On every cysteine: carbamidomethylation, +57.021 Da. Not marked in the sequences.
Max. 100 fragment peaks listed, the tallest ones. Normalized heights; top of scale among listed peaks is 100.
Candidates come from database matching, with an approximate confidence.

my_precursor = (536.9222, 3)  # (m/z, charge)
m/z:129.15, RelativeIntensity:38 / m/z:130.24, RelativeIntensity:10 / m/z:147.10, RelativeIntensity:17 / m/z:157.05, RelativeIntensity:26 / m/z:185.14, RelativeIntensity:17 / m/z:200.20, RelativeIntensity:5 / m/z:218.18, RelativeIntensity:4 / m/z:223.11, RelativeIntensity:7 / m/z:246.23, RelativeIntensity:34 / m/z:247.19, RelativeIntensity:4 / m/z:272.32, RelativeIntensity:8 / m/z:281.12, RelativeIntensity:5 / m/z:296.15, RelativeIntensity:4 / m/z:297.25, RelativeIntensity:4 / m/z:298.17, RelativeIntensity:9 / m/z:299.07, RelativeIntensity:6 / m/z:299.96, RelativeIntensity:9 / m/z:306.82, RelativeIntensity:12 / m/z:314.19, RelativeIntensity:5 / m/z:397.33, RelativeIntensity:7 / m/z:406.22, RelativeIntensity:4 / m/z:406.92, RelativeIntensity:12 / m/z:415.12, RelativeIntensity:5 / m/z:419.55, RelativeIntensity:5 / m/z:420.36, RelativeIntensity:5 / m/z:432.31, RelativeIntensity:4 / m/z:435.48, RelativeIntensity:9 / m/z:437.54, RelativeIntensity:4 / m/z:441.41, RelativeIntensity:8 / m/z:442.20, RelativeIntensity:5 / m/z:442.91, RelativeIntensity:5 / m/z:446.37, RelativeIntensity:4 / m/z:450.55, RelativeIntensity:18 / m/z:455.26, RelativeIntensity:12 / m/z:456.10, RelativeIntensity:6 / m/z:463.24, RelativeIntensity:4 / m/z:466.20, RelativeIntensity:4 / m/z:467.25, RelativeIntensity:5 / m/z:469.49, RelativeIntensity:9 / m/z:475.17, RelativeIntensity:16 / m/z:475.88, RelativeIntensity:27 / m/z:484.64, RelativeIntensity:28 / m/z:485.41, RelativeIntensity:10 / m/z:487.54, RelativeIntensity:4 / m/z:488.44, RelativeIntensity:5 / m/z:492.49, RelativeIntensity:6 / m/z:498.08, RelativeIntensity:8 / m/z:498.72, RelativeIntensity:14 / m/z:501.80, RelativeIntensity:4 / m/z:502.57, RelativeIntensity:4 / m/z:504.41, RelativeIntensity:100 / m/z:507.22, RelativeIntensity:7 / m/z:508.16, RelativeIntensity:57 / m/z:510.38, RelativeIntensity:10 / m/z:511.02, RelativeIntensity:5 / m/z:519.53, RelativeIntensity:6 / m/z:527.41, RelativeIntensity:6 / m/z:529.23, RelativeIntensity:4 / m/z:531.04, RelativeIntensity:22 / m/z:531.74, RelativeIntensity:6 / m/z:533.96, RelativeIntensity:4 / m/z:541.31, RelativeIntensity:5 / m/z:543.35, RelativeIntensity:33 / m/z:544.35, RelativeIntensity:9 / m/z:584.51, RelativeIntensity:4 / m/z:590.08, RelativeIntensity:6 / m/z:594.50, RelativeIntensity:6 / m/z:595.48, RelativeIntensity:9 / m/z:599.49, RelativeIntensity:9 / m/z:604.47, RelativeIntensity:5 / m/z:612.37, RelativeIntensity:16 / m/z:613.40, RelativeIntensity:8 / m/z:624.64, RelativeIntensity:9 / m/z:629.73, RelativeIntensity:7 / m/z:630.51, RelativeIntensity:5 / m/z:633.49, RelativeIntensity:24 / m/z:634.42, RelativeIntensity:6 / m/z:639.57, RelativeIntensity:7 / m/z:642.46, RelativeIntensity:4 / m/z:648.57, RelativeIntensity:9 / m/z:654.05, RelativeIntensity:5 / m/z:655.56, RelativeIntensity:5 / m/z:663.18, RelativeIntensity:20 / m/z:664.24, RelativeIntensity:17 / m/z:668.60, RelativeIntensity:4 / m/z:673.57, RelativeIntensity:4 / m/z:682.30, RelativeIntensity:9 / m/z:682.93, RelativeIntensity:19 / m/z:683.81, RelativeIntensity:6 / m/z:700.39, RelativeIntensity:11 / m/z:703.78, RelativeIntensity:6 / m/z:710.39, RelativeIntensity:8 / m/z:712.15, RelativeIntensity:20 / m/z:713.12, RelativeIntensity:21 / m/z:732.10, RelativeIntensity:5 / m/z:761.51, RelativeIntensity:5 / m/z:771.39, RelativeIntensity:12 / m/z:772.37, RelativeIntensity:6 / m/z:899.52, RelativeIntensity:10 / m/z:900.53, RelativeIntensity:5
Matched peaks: prec-H3PO4^3 504.41; y13^3 508.16; y1-H2O 129.15; y2 246.23; y5 543.35; a2 157.05; b12-H3PO4^2 633.49; prec-H2O^3 531.04; y12^2 713.12; b8^2 450.55; y1 147.10; b2 185.14; y6-H3PO4 612.37; y8^2 or b12^3 455.26; y6-H3PO4^2 306.82; b7 771.39; b6 700.39; b8 899.52; y5 M+1 544.35; y11^2 648.57; y11-H3PO4^2 599.49; b12^2 or b6-H2O 682.30; y6-H3PO4 M+1 613.40; y6 710.39; b7 M+1 772.37; y13^2 761.51; b3 314.19; b8 M+1 900.53; b3-H2O 296.15
First choice: SPEKEEAKS(+79.97)PAEVK
Assignment confidence: near certain
Formula: C65H110N17O28P; Calculated monoisotopic mass: 1607.7444 Da; Matched intensity: 51%; Bonds covered: 9 of 13; Taxon: Homo sapiens

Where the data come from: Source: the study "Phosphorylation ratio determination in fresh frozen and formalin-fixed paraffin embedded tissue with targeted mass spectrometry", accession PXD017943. Species sampled: Homo sapiens. Sample conditions: material: fresh frozen brain tissue; clinical group: normal brain. Data were collected on Orbitrap Fusion Lumos. Fragments were measured at unit resolution, so match them within 0.5 m/z.